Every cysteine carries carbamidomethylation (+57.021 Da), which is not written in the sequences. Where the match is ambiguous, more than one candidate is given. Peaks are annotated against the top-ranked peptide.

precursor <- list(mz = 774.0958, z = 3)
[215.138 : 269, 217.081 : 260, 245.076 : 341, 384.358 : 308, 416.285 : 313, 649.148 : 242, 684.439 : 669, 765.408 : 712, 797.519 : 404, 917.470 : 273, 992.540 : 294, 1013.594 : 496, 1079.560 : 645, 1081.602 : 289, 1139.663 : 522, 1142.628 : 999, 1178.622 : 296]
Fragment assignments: 215.14 [int LT]; 217.08 [int TD]; 245.08 [int DE]; 416.29 [y4]; 684.44 [b6]; 765.41 [y7]; 797.52 [b7]; 992.54 [y9]; 1013.59 [b9]; 1079.56 [y10]; 1142.63 [b10]; 1178.62 [y11]
Rank 1: RILTSILTDEVSNLDSFGIVK [0.90]
Molecular formula: C103H174N26O34
Explained intensity: 78%
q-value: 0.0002
Protein match: ER membrane protein complex subunit 1 (ASPBRDRAFT_150537, A0A1L9ULJ4)
Residues: 488-508
Protein's organism: Aspergillus brasiliensis
Neutral mass: 2319.266 Da

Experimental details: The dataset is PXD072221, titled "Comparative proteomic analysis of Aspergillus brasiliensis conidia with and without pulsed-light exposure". Sample species: Aspergillus brasiliensis CBS 101740. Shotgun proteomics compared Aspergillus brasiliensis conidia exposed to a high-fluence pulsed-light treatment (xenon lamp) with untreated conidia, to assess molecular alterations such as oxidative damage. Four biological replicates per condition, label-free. The sample: strain: CBS 101740; material: conidia; treatment: pulsed light; dose: 1.24 J/cm2. The protease here was trypsin. The mass spectrometer was Q Exactive HF.